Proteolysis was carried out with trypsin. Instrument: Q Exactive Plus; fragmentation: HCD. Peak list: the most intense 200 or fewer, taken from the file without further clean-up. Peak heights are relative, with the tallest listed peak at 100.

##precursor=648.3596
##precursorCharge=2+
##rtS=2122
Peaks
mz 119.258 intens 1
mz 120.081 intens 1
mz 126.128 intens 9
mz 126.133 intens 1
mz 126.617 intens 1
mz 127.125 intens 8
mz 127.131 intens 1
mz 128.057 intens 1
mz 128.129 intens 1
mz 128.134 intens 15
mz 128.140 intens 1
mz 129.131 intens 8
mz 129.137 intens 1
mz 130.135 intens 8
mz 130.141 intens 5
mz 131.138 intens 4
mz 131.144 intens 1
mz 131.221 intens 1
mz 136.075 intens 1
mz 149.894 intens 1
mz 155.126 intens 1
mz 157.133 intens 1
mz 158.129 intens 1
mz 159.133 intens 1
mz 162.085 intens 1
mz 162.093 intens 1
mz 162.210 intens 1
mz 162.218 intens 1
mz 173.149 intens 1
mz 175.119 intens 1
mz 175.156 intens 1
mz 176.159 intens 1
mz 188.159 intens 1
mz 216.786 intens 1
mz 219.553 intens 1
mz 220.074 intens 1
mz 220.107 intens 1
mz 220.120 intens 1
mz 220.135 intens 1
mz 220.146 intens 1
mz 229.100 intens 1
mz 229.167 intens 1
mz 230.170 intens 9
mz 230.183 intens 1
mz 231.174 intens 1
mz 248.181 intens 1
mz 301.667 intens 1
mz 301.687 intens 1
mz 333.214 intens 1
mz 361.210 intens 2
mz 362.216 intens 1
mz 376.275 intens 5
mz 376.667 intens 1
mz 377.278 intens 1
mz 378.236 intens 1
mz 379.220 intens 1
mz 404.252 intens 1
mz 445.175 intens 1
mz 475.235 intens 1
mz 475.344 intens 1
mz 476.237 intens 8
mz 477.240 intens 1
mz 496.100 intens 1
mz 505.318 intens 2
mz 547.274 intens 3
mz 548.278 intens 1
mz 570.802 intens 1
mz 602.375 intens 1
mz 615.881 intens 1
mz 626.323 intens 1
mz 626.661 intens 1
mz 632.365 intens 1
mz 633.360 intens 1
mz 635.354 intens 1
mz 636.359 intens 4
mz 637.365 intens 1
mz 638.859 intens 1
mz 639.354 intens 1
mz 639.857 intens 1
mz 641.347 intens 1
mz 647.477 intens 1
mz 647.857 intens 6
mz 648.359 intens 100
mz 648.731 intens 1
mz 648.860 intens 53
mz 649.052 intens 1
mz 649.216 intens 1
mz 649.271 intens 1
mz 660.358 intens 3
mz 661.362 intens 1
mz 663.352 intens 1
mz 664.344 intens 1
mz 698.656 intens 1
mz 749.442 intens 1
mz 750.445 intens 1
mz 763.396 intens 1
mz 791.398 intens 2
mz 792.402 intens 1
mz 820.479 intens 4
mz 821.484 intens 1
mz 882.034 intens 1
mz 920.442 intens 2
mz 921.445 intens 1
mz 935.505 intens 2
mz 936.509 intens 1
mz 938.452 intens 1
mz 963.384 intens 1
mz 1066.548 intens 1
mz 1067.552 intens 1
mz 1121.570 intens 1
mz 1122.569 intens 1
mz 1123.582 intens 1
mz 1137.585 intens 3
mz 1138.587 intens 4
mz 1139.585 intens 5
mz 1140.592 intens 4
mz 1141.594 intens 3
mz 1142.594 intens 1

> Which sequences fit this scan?
[TMT6plex]-MDAIMEK[TMT6plex]
Reliability: 99%

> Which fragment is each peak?
648.36 precursor(2+) | 648.86 precursor(2+)+i | 128.13 reporter ion | 126.13 reporter ion | 230.17 cleaved tag | 476.24 b2 | 130.14 reporter ion | 129.13 reporter ion | 127.13 reporter ion | 130.14 reporter ion | 376.28 y1 | 131.14 reporter ion | 820.48 y5 | 636.36 y3 | 660.36 b4 | 547.27 b3 | 505.32 y2 | 361.21 b1 | 935.51 y6 | 920.44 b6 | 791.40 b5 | 749.44 y4 | 821.48 y5+i | 333.21 a1 | 936.51 y6+i | 477.24 b2+i | 637.37 y3+i | 639.35 precursor-H2O(2+) | 661.36 b4+i | 127.13 reporter ion | 921.45 b6+i | 750.45 y4+i | 639.86 precursor-H2O(2+)+i | 129.14 reporter ion | 128.13 reporter ion | 377.28 y1+i | 231.17 cleaved tag+i | 632.37 a4 | 548.28 b3+i | 126.13 reporter ion | 792.40 b5+i | 128.14 reporter ion | 362.22 b1+i | 131.14 reporter ion

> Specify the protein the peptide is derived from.
ATP phosphoribosyltransferase (hisG, A0A6P1ZJL5), residues 234 to 240.

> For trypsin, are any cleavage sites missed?
The peptide contains none.

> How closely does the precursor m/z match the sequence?
The deviation from the calculated m/z of 648.3588 is +1.2 ppm.